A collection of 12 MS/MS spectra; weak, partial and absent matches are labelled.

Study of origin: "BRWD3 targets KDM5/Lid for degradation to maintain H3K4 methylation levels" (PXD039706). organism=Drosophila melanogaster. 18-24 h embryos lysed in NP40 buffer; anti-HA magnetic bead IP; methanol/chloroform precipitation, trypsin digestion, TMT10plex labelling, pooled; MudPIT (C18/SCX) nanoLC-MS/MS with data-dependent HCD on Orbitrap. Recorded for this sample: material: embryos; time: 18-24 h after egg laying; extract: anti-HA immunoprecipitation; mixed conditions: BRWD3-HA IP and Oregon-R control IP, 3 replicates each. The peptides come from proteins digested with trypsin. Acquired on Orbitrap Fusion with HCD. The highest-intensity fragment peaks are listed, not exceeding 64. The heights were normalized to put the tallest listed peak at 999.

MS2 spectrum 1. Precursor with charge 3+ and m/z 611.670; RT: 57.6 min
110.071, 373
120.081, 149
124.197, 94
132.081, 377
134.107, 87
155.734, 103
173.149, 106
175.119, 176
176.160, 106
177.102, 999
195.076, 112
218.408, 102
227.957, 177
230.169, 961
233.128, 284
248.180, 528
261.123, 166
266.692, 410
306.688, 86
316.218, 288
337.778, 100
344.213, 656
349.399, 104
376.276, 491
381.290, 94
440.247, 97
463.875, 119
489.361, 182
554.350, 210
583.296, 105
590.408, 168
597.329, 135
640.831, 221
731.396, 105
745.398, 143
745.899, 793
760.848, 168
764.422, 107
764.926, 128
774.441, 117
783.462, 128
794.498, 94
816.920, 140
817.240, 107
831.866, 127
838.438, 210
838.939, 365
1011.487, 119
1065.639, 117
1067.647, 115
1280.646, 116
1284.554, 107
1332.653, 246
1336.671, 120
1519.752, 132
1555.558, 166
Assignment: [+229.1629]-NPLTQMEEEK[+229.1629]R, probability 60%
Measured neutral mass: 1831.988 Da
Assigned peaks:
110.071, 373 = unknown
120.081, 149 = unknown
124.197, 94 = unknown
132.081, 377 = unknown
134.107, 87 = unknown
155.734, 103 = unknown
173.149, 106 = unknown
175.119, 176 = y1
176.160, 106 = unknown
177.102, 999 = unknown
195.076, 112 = unknown
218.408, 102 = unknown
227.957, 177 = unknown
230.169, 961 = cleaved tag
233.128, 284 = unknown
248.180, 528 = unknown
261.123, 166 = unknown
266.692, 410 = y2²⁺
306.688, 86 = unknown
316.218, 288 = a1
337.778, 100 = unknown
344.213, 656 = b1
349.399, 104 = unknown
376.276, 491 = unknown
381.290, 94 = unknown
440.247, 97 = unknown
463.875, 119 = unknown
489.361, 182 = unknown
554.350, 210 = b3
583.296, 105 = unknown
590.408, 168 = unknown
597.329, 135 = unknown
640.831, 221 = unknown
731.396, 105 = unknown
745.398, 143 = y10²⁺
745.899, 793 = unknown
760.848, 168 = unknown
764.422, 107 = unknown
764.926, 128 = unknown
774.441, 117 = unknown
783.462, 128 = b5
794.498, 94 = unknown
816.920, 140 = unknown
817.240, 107 = unknown
831.866, 127 = unknown
838.438, 210 = unknown
838.939, 365 = unknown
1011.487, 119 = unknown
1065.639, 117 = unknown
1067.647, 115 = unknown
1280.646, 116 = unknown
1284.554, 107 = unknown
1332.653, 246 = unknown
1336.671, 120 = unknown
1519.752, 132 = unknown
1555.558, 166 = unknown

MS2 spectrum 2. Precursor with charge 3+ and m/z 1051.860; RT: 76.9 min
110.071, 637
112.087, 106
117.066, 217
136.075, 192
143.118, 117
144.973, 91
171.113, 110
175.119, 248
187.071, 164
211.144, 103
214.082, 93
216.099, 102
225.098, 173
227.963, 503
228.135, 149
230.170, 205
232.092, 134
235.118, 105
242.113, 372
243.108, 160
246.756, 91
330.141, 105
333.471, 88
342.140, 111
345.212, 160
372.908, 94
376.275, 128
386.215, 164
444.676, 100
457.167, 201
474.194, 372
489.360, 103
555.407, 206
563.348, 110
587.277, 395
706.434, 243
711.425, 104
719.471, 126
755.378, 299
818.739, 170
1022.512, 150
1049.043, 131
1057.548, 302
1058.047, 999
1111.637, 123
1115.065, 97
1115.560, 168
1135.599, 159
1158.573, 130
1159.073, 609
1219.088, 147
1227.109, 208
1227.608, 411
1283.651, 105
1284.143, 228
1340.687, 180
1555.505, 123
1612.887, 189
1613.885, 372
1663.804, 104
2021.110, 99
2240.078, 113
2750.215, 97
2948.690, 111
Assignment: unknown
Measured neutral mass: 3152.558 Da

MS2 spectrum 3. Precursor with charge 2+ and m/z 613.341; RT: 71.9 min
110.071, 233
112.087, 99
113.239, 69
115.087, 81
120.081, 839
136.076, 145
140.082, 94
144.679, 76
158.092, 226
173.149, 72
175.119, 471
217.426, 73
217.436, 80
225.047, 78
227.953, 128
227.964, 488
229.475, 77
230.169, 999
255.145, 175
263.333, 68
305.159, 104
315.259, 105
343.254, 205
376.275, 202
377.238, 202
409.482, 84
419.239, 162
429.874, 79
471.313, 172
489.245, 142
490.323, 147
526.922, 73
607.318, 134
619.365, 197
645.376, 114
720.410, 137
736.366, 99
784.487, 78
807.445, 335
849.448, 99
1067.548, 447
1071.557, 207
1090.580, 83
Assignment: [+229.1629]-FLETPSFR, probability 80%
Measured neutral mass: 1224.667 Da
Assigned peaks:
110.071, 233 = unknown
112.087, 99 = immonium R-NH3
113.239, 69 = unknown
115.087, 81 = unknown
120.081, 839 = immonium F
136.076, 145 = unknown
140.082, 94 = unknown
144.679, 76 = unknown
158.092, 226 = y1-NH3
173.149, 72 = unknown
175.119, 471 = y1
217.426, 73 = unknown
217.436, 80 = unknown
225.047, 78 = unknown
227.953, 128 = unknown
227.964, 488 = unknown
229.475, 77 = unknown
230.169, 999 = cleaved tag
255.145, 175 = unknown
263.333, 68 = unknown
305.159, 104 = y2-NH3
315.259, 105 = unknown
343.254, 205 = unknown
376.275, 202 = unknown
377.238, 202 = b1
409.482, 84 = unknown
419.239, 162 = unknown
429.874, 79 = unknown
471.313, 172 = unknown
489.245, 142 = y4-NH3
490.323, 147 = b2
526.922, 73 = unknown
607.318, 134 = y5
619.365, 197 = b3
645.376, 114 = unknown
720.410, 137 = b4
736.366, 99 = y6
784.487, 78 = unknown
807.445, 335 = unknown
849.448, 99 = y7
1067.548, 447 = unknown
1071.557, 207 = unknown
1090.580, 83 = unknown

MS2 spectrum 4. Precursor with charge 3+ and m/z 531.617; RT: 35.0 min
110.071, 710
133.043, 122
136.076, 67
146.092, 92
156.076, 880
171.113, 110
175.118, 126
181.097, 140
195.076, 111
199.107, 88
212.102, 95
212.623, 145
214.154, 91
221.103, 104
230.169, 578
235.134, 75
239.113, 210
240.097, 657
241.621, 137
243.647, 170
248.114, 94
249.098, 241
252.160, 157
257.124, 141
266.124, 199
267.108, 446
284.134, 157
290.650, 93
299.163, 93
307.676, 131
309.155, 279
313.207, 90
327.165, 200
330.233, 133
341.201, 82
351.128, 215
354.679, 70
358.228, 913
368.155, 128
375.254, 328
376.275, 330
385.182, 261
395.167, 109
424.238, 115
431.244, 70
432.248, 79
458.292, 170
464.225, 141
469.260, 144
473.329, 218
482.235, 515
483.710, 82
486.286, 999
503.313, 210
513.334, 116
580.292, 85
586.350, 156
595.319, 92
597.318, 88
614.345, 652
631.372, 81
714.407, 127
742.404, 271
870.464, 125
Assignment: no peptide assigned
Measured neutral mass: 1591.829 Da

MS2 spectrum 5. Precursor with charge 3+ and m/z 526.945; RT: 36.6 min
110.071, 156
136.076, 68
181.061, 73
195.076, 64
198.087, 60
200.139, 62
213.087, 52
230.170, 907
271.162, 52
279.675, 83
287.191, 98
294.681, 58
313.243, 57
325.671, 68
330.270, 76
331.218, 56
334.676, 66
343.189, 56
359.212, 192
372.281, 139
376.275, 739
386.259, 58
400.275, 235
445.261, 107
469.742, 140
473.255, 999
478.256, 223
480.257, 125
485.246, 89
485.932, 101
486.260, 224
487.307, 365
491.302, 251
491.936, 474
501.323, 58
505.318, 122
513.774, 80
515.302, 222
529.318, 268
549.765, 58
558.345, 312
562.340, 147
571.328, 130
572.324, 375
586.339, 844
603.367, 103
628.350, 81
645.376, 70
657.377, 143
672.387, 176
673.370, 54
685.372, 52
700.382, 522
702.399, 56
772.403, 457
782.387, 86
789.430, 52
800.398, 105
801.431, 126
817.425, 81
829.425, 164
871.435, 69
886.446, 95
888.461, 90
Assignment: no reliable match
Measured neutral mass: 1577.813 Da

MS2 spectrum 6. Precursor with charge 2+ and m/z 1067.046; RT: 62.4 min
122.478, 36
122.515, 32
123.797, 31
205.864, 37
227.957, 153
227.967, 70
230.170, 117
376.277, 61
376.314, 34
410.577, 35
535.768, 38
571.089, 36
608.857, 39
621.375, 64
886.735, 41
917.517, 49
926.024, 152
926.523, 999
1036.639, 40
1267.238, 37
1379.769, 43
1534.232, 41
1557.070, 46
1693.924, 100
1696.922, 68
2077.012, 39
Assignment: unknown
Measured neutral mass: 2132.077 Da

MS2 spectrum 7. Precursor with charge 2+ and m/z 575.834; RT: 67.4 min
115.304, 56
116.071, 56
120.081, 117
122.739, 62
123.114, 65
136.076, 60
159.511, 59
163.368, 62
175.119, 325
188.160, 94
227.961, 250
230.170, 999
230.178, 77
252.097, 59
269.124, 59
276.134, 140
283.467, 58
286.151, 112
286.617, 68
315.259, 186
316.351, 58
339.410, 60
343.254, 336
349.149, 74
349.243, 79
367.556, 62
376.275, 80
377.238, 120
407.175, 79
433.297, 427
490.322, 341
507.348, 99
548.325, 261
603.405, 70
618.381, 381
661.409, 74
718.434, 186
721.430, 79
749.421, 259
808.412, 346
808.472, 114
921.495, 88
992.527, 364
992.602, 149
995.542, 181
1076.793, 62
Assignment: [+229.1629]-IFQMVQR, probability 50%
Measured neutral mass: 1149.653 Da
Assigned peaks:
115.304, 56 = unknown
116.071, 56 = unknown
120.081, 117 = immonium F
122.739, 62 = unknown
123.114, 65 = unknown
136.076, 60 = unknown
159.511, 59 = unknown
163.368, 62 = unknown
175.119, 325 = y1
188.160, 94 = unknown
227.961, 250 = unknown
230.170, 999 = cleaved tag
230.178, 77 = unknown
252.097, 59 = unknown
269.124, 59 = unknown
276.134, 140 = unknown
283.467, 58 = unknown
286.151, 112 = y2-NH3
286.617, 68 = unknown
315.259, 186 = a1
316.351, 58 = unknown
339.410, 60 = unknown
343.254, 336 = b1
349.149, 74 = unknown
349.243, 79 = unknown
367.556, 62 = unknown
376.275, 80 = unknown
377.238, 120 = unknown
407.175, 79 = int FQM
433.297, 427 = unknown
490.322, 341 = b2
507.348, 99 = unknown
548.325, 261 = unknown
603.405, 70 = unknown
618.381, 381 = b3
661.409, 74 = unknown
718.434, 186 = unknown
721.430, 79 = a4
749.421, 259 = b4
808.412, 346 = y6
808.472, 114 = unknown
921.495, 88 = unknown
992.527, 364 = unknown
992.602, 149 = unknown
995.542, 181 = unknown
1076.793, 62 = unknown

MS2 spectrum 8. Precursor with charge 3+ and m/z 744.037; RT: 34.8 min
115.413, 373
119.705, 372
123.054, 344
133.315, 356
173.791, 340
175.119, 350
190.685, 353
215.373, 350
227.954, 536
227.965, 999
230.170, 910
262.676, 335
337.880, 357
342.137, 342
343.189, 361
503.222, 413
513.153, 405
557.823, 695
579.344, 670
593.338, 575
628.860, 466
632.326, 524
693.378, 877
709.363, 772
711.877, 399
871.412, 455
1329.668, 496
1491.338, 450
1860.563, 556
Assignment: unassigned
Measured neutral mass: 2229.089 Da

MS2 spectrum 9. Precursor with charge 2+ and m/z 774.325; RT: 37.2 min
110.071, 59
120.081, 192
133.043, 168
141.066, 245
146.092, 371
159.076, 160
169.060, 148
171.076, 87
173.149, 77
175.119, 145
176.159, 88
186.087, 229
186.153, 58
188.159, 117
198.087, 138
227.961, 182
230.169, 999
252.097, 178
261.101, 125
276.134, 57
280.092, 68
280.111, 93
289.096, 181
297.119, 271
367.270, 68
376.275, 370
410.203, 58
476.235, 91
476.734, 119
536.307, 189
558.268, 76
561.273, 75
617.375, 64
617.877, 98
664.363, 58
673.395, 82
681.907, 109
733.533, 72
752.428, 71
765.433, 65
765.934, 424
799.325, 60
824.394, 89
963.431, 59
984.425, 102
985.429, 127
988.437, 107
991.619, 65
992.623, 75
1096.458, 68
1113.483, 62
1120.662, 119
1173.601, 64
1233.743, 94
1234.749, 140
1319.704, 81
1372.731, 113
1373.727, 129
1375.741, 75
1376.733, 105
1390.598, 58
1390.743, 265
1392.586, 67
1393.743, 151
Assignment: no confident match
Measured neutral mass: 1546.635 Da

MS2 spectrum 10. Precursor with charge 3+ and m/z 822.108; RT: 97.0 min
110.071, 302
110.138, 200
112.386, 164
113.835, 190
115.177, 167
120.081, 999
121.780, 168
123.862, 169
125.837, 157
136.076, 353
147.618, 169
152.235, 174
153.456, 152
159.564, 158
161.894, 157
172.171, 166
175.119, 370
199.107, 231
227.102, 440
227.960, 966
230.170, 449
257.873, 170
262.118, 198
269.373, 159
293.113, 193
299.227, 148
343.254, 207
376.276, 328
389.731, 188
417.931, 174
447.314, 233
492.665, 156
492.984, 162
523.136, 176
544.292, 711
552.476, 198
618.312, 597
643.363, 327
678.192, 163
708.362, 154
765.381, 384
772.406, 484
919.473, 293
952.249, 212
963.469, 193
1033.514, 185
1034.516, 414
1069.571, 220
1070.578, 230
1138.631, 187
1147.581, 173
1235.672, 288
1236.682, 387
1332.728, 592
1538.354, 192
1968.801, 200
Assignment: [+229.1629]-AQDVEFNVPPEYLINFAIR, probability 98%
Molecular formula: C112[13C]4H175N26[15N]O32; Monoisotopic mass: 2463.3001 Da; Measured neutral mass: 2463.302 Da
Assigned peaks:
110.071, 302 = unknown
110.138, 200 = unknown
112.386, 164 = unknown
113.835, 190 = unknown
115.177, 167 = unknown
120.081, 999 = immonium F
121.780, 168 = unknown
123.862, 169 = unknown
125.837, 157 = unknown
136.076, 353 = immonium Y
147.618, 169 = unknown
152.235, 174 = unknown
153.456, 152 = unknown
159.564, 158 = unknown
161.894, 157 = unknown
172.171, 166 = unknown
175.119, 370 = y1
199.107, 231 = unknown
227.102, 440 = unknown
227.960, 966 = unknown
230.170, 449 = cleaved tag
257.873, 170 = unknown
262.118, 198 = unknown
269.373, 159 = unknown
293.113, 193 = unknown
299.227, 148 = unknown
343.254, 207 = unknown
376.276, 328 = unknown
389.731, 188 = unknown
417.931, 174 = unknown
447.314, 233 = unknown
492.665, 156 = unknown
492.984, 162 = unknown
523.136, 176 = unknown
544.292, 711 = b3
552.476, 198 = unknown
618.312, 597 = unknown
643.363, 327 = b4
678.192, 163 = unknown
708.362, 154 = unknown
765.381, 384 = unknown
772.406, 484 = b5
919.473, 293 = b6
952.249, 212 = unknown
963.469, 193 = unknown
1033.514, 185 = b7
1034.516, 414 = unknown
1069.571, 220 = unknown
1070.578, 230 = unknown
1138.631, 187 = y9
1147.581, 173 = unknown
1235.672, 288 = y10
1236.682, 387 = y10+i
1332.728, 592 = y11
1538.354, 192 = unknown
1968.801, 200 = unknown

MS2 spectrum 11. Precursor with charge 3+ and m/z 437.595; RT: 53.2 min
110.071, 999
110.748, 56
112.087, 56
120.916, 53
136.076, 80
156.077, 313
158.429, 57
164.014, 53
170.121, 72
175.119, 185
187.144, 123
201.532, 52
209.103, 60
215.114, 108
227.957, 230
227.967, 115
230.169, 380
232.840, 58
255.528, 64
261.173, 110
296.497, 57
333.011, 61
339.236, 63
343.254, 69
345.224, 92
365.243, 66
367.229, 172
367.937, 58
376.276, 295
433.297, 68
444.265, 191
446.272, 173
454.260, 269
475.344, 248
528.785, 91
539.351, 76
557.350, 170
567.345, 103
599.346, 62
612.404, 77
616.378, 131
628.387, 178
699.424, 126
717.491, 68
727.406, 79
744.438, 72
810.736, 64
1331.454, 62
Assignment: [+229.1629]-HSLQGLTLGR, probability 95%
Molecular formula: C54[13C]4H100N17[15N]O16; Monoisotopic mass: 1309.7669 Da; Measured neutral mass: 1309.763 Da
Assigned peaks:
110.071, 999 = immonium H
110.748, 56 = unknown
112.087, 56 = immonium R-NH3
120.916, 53 = unknown
136.076, 80 = unknown
156.077, 313 = unknown
158.429, 57 = unknown
164.014, 53 = unknown
170.121, 72 = unknown
175.119, 185 = y1
187.144, 123 = unknown
201.532, 52 = unknown
209.103, 60 = unknown
215.114, 108 = y2-NH3
227.957, 230 = unknown
227.967, 115 = unknown
230.169, 380 = cleaved tag
232.840, 58 = unknown
255.528, 64 = unknown
261.173, 110 = unknown
296.497, 57 = unknown
333.011, 61 = unknown
339.236, 63 = a1
343.254, 69 = unknown
345.224, 92 = y3
365.243, 66 = unknown
367.229, 172 = b1
367.937, 58 = unknown
376.276, 295 = unknown
433.297, 68 = unknown
444.265, 191 = unknown
446.272, 173 = y4
454.260, 269 = b2
475.344, 248 = unknown
528.785, 91 = unknown
539.351, 76 = a3
557.350, 170 = unknown
567.345, 103 = b3
599.346, 62 = y6-NH3
612.404, 77 = unknown
616.378, 131 = y6
628.387, 178 = unknown
699.424, 126 = unknown
717.491, 68 = unknown
727.406, 79 = y7-NH3
744.438, 72 = y7
810.736, 64 = unknown
1331.454, 62 = unknown

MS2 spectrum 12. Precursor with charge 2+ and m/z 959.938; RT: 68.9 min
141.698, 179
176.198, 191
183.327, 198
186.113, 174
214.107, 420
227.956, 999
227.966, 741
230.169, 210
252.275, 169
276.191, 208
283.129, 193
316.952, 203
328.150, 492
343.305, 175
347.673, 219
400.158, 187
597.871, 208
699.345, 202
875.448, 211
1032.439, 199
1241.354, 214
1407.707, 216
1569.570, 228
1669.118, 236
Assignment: not identified
Measured neutral mass: 1917.861 Da